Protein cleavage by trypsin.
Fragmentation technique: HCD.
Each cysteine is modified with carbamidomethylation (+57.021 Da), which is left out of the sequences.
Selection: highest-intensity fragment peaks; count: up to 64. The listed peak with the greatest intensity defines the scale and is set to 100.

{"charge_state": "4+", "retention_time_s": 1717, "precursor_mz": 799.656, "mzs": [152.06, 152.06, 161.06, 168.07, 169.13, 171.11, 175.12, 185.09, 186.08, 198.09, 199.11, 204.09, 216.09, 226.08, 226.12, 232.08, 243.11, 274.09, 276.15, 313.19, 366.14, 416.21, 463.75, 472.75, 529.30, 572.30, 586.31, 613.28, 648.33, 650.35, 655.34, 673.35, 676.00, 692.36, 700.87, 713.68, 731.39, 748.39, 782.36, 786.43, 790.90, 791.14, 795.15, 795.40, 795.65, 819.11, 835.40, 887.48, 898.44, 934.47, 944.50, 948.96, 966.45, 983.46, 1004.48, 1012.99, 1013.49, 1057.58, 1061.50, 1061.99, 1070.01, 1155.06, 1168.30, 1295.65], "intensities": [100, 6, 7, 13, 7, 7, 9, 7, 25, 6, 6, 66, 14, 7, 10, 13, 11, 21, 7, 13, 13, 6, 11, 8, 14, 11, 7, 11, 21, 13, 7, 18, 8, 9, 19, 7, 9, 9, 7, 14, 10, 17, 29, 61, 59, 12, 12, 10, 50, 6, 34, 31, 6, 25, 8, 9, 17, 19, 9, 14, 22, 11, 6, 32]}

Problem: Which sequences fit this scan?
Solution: KATDGVTLTGINQTGDQSLPSKPSSVSSYEK
P(correct): 0.99
Also possible: none in contention

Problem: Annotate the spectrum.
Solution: 171.11 int GI, 185.09 int PS, 243.11 int NQ, 276.15 y2, 313.19 int PSK, 416.21 b4, 463.75 b10-H2O^2+, 472.75 b10^2+, 529.30 b11^2+, 572.30 b6, 586.31 b12^2+, 613.28 y5, 648.33 y12^2+, 650.35 b13^2+, 655.34 b7-H2O, 673.35 b7, 692.36 b14-NH3^2+, 700.87 b14^2+, 713.68 y20^3+, 748.39 y14^2+, 782.36 y7-NH3, 786.43 b8, 795.15 precursor-H2O^4+, 795.40 precursor-NH3^4+, 795.65 precursor-NH3^4+ 13C, 887.48 b9, 898.44 y17^2+, 944.50 b10, 948.96 y18^2+, 966.45 y9-NH3, 983.46 y9, 1004.48 y19-NH3^2+, 1012.99 y19^2+, 1013.49 y19^2+ 13C, 1057.58 b11, 1061.50 y20-NH3^2+, 1061.99 y20-NH3^2+ 13C, 1070.01 y20^2+, 1155.06 y22^2+, 1295.65 y12

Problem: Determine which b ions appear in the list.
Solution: b4, b6, b7, b8, b9, b10, b11, b12, b13 and b14.

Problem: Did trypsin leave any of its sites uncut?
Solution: 1; cleavage was missed after K1.